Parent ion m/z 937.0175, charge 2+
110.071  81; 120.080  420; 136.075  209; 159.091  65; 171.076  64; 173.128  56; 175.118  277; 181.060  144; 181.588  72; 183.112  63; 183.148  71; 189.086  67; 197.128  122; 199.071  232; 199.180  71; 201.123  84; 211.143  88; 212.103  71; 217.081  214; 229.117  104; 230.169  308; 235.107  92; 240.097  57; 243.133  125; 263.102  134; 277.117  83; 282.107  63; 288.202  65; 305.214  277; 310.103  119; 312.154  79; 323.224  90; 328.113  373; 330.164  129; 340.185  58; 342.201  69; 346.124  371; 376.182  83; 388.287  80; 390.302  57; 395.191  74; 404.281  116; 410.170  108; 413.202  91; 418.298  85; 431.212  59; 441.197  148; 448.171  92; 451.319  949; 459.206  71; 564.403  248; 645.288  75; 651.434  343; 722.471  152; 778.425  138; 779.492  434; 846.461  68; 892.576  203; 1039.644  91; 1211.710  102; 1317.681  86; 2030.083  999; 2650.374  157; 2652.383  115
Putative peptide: ESEIIDFFLGASLK[+304.2071]
Confidence: 0.99
PTMs: a TMTpro tag on K14 | Backbone bonds with an ion: 10 of 13 | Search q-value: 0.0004 | Residues whose order the peaks leave open: E1-S2, I5-F7
Ion assignments: 451.319 is y(1), 564.403 is y(2), 651.434 is y(3), 722.471 is y(4), 779.492 is y(5), 892.576 is y(6), 1039.644 is y(7), 217.081 is b(2), 346.124 is b(3), 459.206 is b(4), 199.071 is b(2)-18, 328.113 is b(3)-18, 441.197 is b(4)-18, 189.086 is a(2), 431.212 is a(4), 173.128 is SL-28 internal, 183.112 is SL-18 internal, 201.123 is SL internal, 229.117 is ID internal, 235.107 is DF-28 internal, 243.133 is EI internal, 263.102 is DF internal, 312.154 is SEI-18 internal, 330.164 is SEI internal, 342.201 is IID internal, 410.170 is DFF internal, 120.080 is imm. F, 305.214 is cleaved tag

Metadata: Taxon: Mus musculus. Experimental condition: material: chondrocytes; extract: total protein (unenriched); fraction: 09. Proteins were subjected to digestion with trypsin. Measured on Orbitrap Fusion Lumos.